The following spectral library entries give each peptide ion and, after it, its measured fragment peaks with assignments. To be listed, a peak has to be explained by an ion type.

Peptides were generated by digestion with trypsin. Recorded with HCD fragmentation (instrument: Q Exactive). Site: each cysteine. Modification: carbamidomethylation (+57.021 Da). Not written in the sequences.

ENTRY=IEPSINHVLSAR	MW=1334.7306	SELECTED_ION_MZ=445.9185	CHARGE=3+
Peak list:
> 102.055,12 = immonium E
> 110.072,40 = immonium H
> 175.119,40 = y_1
> 215.139,100 = a_2
> 243.134,50 = b_2
> 333.189,18 = y_3
> 341.705,10 = y_6++
> 365.209,19 = y_10+++
> 390.213,11 = y_7-NH3++
> 398.727,18 = y_7++
> 455.268,10 = y_8++
> 490.272,9 = y_9-NH3++
> 498.785,34 = y_9++
> 538.306,8 = y_10-H2O++
> 538.801,16 = y_10-NH3++
> 545.343,34 = y_5
> 547.310,85 = y_10++
> 602.824,10 = y_11-H2O++
> 603.327,11 = y_11-NH3++
> 648.344,8 = PSINHV internal
> 664.383,12 = y_6-H2O
> 682.402,23 = y_6
> 778.428,9 = y_7-H2O
> 796.443,36 = y_7
> 909.523,11 = y_8
> 996.556,10 = y_9
Match probability: 0.99

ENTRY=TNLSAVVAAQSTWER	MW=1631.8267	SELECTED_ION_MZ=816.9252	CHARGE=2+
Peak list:
> 159.092,4 = immonium W
> 175.119,18 = y_1
> 188.103,5 = a_2
> 198.087,4 = b_2-H2O
> 199.072,5 = b_2-NH3
> 200.139,5 = NL-CO internal
> 216.098,100 = b_2
> 228.135,7 = NL internal
> 254.150,5 = LSA-H2O internal
> 258.146,5 = SAV internal
> 272.164,5 = LSA internal
> 287.136,4 = y_2-NH3
> 304.162,5 = y_2
> 315.167,4 = NLS internal
> 329.182,22 = b_3
> 398.205,9 = b_4-H2O
> 399.189,4 = b_4-NH3
> 416.217,8 = b_4
> 469.243,16 = b_5-H2O
> 470.225,9 = b_5-NH3
> 487.252,14 = b_5
> 490.240,6 = y_3
> 568.311,11 = b_6-H2O
> 569.295,11 = b_6-NH3
> 586.321,18 = b_6
> 591.293,7 = y_4
> 668.366,5 = b_7-NH3
> 678.322,17 = y_5
> 685.384,5 = b_7
> 789.362,4 = y_6-NH3
> 806.380,24 = y_6
> 877.416,51 = y_7
> 948.455,93 = y_8
> 1030.505,4 = y_9-NH3
> 1047.524,100 = y_9
> 1146.593,58 = y_10
> 1217.629,32 = y_11
> 1304.662,48 = y_12
> 1417.751,9 = y_13
Match probability: 0.90

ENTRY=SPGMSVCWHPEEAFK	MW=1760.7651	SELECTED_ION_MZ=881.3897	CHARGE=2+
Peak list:
> 110.072,8 = immonium H
> 120.081,25 = immonium F
> 129.103,15 = y_1-H2O
> 130.087,7 = y_1-NH3
> 147.113,20 = y_1
> 157.098,35 = a_2
> 185.091,18 = b_2
> 224.103,11 = b_3-H2O
> 242.114,56 = b_3
> 294.182,18 = y_2
> 345.160,19 = a_4
> 355.144,8 = b_4-H2O
> 365.218,16 = y_3
> 373.154,16 = b_4
> 427.186,9 = PEEA internal
> 442.177,11 = b_5-H2O
> 460.185,9 = b_5
> 494.263,12 = y_4
> 541.245,9 = b_6-H2O
> 695.315,7 = y_11++
> 720.358,100 = y_6
> 789.348,8 = y_13++
> 789.852,12 = y_13++ 13C
> 837.874,18 = y_14++
> 839.400,8 = y_7-H2O
> 857.414,29 = y_7
> 872.395,8 = p-H2O++
> 1014.428,10 = a_9
> 1042.426,25 = b_9
> 1203.525,38 = y_9
> 1302.587,16 = y_10
> 1389.628,34 = y_11
> 1577.700,15 = y_13
Match probability: 0.99

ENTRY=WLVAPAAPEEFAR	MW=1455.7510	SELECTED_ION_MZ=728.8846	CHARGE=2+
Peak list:
> 102.056,4 = immonium E
> 120.081,26 = immonium F
> 141.103,5 = AP-CO internal
> 143.118,4 = VA-CO internal
> 159.092,20 = immonium W
> 169.098,7 = AP internal
> 171.113,5 = VA internal
> 175.119,10 = y_1
> 185.165,4 = LV-CO internal
> 199.108,4 = PE-CO internal
> 213.160,3 = LV internal
> 227.103,3 = PE internal
> 240.135,10 = APA internal
> 272.176,53 = a_2
> 284.197,2 = LVA internal
> 300.171,59 = b_2
> 311.172,3 = APAA internal
> 339.203,3 = VAPA internal
> 393.223,3 = y_3
> 399.240,21 = b_3
> 442.282,3 = a_4
> 470.278,4 = b_4
> 494.251,13 = y_9++
> 522.268,3 = y_4
> 748.363,21 = y_6
> 819.395,8 = y_7
> 890.437,8 = y_8
> 970.461,3 = y_9-NH3
> 987.492,100 = y_9
> 1058.529,38 = y_10
> 1157.598,36 = y_11
> 1270.680,3 = y_12
Match probability: 0.99

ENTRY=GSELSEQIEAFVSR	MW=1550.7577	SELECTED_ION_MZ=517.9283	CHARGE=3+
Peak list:
> 101.072,18 = immonium Q
> 102.056,40 = immonium E
> 117.066,8 = a_2
> 120.081,80 = immonium F
> 127.051,18 = b_2-H2O
> 145.060,11 = b_2
> 158.092,4 = y_1-NH3
> 175.119,20 = y_1
> 187.109,3 = VS internal
> 189.087,4 = SE-CO internal
> 199.071,8 = SE-H2O internal
> 201.124,12 = LS internal
> 215.139,13 = EL-CO internal
> 217.082,19 = SE internal
> 240.098,26 = EQ-H2O internal
> 243.135,13 = EL internal
> 245.125,7 = y_2-NH3
> 256.092,29 = b_3-H2O
> 258.109,38 = EQ internal
> 262.151,28 = y_2
> 274.103,26 = b_3
> 344.195,5 = y_3-NH3
> 345.141,17 = SEQ internal
> 361.220,36 = y_3
> 387.192,5 = b_4
> 466.258,4 = y_8-H2O++
> 508.289,63 = y_4
> 579.327,90 = y_5
> 690.357,17 = y_6-H2O
> 708.369,100 = y_6
> 713.314,4 = b_7-H2O
> 731.324,7 = b_7
> 821.448,30 = y_7
> 844.411,4 = b_8
> 949.515,4 = y_8
Match probability: 0.99